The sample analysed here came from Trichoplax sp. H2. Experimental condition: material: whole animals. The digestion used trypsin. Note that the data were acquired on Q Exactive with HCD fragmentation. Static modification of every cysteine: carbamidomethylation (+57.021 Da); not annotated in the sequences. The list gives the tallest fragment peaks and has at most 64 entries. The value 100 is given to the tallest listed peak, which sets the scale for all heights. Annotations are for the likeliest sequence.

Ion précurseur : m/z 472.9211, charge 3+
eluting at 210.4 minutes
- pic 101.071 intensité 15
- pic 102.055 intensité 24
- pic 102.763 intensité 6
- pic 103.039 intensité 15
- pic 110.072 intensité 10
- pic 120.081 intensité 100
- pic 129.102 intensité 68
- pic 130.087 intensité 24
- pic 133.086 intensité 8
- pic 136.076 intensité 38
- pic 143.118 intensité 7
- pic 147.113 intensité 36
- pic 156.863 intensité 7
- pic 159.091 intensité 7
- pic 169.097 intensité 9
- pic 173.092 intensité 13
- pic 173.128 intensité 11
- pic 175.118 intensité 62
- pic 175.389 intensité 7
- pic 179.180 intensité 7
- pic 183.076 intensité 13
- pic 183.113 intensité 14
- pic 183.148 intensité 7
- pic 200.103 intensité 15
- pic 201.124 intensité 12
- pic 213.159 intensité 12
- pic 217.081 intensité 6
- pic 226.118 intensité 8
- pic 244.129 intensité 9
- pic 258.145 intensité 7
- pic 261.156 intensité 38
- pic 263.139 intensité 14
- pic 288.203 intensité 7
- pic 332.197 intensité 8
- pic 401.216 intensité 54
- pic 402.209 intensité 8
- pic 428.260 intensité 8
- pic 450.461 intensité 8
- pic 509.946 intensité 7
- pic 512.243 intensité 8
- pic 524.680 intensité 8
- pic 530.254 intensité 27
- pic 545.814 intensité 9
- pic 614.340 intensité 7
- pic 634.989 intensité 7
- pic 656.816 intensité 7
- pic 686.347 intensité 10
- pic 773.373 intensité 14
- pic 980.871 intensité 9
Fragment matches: 120.081 is Imm-F, 175.118 is y1, 401.216 is y3, 530.254 is y4, 102.055 is Imm-E, 200.103 is b2, 101.071 is Imm-Q, 773.373 is y7, 183.076 is b2-NH3, 686.347 is y6, 244.129 is internal SGV, 332.197 is internal IFA, 512.243 is y4-H2O, 226.118 is internal SGV-H2O, 258.145 is internal LSG
ID: AQIFALSGVEPER - 0.99
Elemental formula: C63H101N17O20; Theoretical neutral mass: 1415.7409 Da; Mass error: +0.4 ppm; Share of listed intensity explained: 45%; Measured neutral mass: 1415.741 Da; Order taken from the database: A1-Q2, I3-L6, G8-V9, P11-E12